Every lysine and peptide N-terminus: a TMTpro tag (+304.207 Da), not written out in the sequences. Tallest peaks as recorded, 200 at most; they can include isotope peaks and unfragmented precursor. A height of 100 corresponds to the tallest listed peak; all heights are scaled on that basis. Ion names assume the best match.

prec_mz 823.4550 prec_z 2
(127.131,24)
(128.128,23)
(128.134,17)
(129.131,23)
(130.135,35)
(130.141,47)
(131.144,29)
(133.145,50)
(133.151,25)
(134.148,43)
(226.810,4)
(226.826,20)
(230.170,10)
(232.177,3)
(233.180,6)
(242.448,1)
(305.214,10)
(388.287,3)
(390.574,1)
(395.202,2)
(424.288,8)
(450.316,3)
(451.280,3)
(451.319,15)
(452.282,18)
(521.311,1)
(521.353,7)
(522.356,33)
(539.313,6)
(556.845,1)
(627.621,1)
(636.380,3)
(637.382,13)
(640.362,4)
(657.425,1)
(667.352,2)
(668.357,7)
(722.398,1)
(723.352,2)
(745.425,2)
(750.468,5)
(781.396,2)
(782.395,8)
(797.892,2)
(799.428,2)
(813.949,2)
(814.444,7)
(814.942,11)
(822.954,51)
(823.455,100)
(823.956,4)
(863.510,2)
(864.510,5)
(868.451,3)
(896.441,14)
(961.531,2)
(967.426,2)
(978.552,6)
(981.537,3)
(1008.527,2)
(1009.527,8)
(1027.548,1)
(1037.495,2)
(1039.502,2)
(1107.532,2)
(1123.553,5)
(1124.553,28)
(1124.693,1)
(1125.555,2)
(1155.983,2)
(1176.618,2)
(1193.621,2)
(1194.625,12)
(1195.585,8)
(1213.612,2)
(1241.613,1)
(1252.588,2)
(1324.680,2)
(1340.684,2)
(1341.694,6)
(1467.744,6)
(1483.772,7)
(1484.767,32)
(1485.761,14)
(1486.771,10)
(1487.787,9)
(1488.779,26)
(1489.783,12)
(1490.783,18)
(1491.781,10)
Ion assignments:
m/z 127.131: tag reporter
m/z 128.128: tag reporter
m/z 128.134: tag reporter
m/z 129.131: tag reporter
m/z 130.135: tag reporter
m/z 130.141: tag reporter
m/z 131.144: tag reporter
m/z 133.145: tag reporter
m/z 133.151: tag reporter
m/z 134.148: tag reporter
m/z 305.214: intact tag
m/z 424.288: a1
m/z 451.319: y1
m/z 452.282: b1
m/z 522.356: y2
m/z 539.313: b2
m/z 637.382: y3
m/z 640.362: a3
m/z 668.357: b3
m/z 750.468: y4
m/z 782.395: b4
m/z 814.444: p-H2O^2+
m/z 814.942: p-NH3^2+
m/z 823.455: p^2+
m/z 823.956: p^2+ isotope
m/z 864.510: y5
m/z 868.451: a5
m/z 896.441: b5
m/z 961.531: y6-NH3
m/z 978.552: y6
m/z 981.537: a6
m/z 1009.527: b6
m/z 1107.532: b7-NH3
m/z 1124.553: b7
m/z 1125.555: b7 isotope
m/z 1176.618: y8-H2O
m/z 1194.625: y8
m/z 1195.585: b8
Proposed peptide: FSENNLDAK 99%
Modified residues: only the fixed ones; Molecular formula: C60[13C]14H118N14[15N]4O23; Mass error: -0.8 ppm; Explained intensity: 67%; Backbone bonds with an ion: 8 of 8; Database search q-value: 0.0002; Source protein: Putative N-acetylneuraminic acid synthetase (neuB, Q6MMF1); Residues: 317-325; Protein's organism: Bdellovibrio bacteriovorus

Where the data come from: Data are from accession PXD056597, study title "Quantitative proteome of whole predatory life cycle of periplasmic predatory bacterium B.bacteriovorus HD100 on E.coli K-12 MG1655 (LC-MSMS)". The sample is from Bdellovibrio bacteriovorus HD100. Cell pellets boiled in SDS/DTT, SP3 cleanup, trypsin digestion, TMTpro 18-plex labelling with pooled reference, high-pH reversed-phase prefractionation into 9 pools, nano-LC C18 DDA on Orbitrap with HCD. Proteins were proteolysed with trypsin. Spectrometer: Orbitrap Fusion Lumos.